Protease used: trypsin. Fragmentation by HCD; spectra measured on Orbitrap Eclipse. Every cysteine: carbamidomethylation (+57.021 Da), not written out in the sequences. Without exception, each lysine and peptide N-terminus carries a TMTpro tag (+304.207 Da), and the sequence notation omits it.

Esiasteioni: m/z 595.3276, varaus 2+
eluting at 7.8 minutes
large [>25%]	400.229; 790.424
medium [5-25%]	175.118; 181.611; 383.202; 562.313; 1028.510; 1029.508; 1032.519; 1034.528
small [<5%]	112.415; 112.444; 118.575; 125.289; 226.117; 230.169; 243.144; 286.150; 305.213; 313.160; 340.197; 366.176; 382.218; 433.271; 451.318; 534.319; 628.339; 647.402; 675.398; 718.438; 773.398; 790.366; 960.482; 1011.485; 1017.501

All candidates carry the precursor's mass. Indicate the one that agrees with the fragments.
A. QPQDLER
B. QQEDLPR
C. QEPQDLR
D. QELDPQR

Candidate D. Matched b and y ions: 3 for A, 2 for B, 4 for C and 7 for D.

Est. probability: 95%
What each peak is:
mz,ion
175.118,y1+
226.117,internal PQ
286.150,y2-NH3+
305.213,cleaved tag
382.218,y3-H2O+
383.202,y3-NH3+
400.229,y3+
433.271,b1+
534.319,a2+
562.313,b2+
628.339,y5+
647.402,a3+
675.398,b3+
773.398,b4-NH3+
790.424,b4+